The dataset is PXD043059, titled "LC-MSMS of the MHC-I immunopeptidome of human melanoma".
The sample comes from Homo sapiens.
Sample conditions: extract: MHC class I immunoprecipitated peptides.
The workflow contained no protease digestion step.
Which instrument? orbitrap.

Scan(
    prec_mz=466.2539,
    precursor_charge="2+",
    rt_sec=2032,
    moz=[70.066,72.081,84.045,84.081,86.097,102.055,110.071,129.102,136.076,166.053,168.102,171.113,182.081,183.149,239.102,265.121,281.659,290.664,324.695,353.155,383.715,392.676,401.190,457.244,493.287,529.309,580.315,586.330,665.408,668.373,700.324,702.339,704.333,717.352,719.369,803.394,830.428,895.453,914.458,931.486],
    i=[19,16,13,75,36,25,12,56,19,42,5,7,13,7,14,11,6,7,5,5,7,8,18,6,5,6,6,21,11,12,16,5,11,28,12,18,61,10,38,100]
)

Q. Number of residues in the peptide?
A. Length: 9 residues.

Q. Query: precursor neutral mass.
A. The value is 930.493 Da, the product of (m/z − 1.00728) and 2.

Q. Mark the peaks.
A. 182.081 -> y(1); 239.102 -> y(2); 704.333 -> y(7); 803.394 -> y(8); 493.287 -> b(5); 580.315 -> b(6); 290.664 -> b(6)(2+); 281.659 -> b(6)-18(2+); 457.244 -> prec-18(2+); 353.155 -> internal AGHS; 72.081 -> imm. V; 84.081 -> imm. K-17; 86.097 -> imm. L/I; 110.071 -> imm. H; 136.076 -> imm. Y

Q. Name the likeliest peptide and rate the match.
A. KVAGHSLGY
Probability: 99%

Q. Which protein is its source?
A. ELAV-like protein 1 (ELAVL1, Q15717), residues 55 to 63.